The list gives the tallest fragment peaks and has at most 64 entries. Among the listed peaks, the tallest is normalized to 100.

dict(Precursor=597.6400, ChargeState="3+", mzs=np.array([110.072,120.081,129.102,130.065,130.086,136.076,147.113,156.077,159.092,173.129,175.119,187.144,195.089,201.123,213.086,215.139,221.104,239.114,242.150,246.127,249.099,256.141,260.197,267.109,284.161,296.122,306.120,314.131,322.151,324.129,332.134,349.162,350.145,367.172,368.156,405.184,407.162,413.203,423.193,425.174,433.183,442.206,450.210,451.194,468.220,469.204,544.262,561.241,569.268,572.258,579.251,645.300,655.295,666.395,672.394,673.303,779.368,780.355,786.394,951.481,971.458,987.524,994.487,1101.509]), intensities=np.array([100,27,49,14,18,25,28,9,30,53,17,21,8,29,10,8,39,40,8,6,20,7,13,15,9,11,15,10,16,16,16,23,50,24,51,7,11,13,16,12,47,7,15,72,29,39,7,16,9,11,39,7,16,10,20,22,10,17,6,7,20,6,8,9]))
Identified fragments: {"147.113": "y1", "260.197": "y2", "672.394": "y6", "987.524": "y8", "267.109": "b2", "129.102": "y1-H2O", "130.086": "y1-NH3", "249.099": "b2-H2O", "572.258": "b5-H2O", "673.303": "b6-H2O", "786.394": "b7-H2O", "1101.509": "b9-H2O", "239.114": "a2", "413.203": "int. PDTV", "110.072": "immonium H", "159.092": "immonium W"}
Peptide call: EHVSHTLWEPDTVIK
Chance of being right: 0.90
Elemental formula: C81H123N21O25 | Intensity explained: 30% | Cleavages seen: 5 of 14 | Precursor neutral mass: 1789.898 Da

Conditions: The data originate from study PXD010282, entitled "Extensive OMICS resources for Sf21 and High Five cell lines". Species in the dataset: Spodoptera frugiperda and Trichoplusia ni. Conditions of this sample: strain: Sf21; material: cells; extract: tryptic peptides, high pH reversed-phase prefractionated; method: MaxQuant Andromeda peak list, HCD FTMS. Protease: trypsin. Processing: isotope clusters collapsed and converted to charge 1; other peaks left as measured.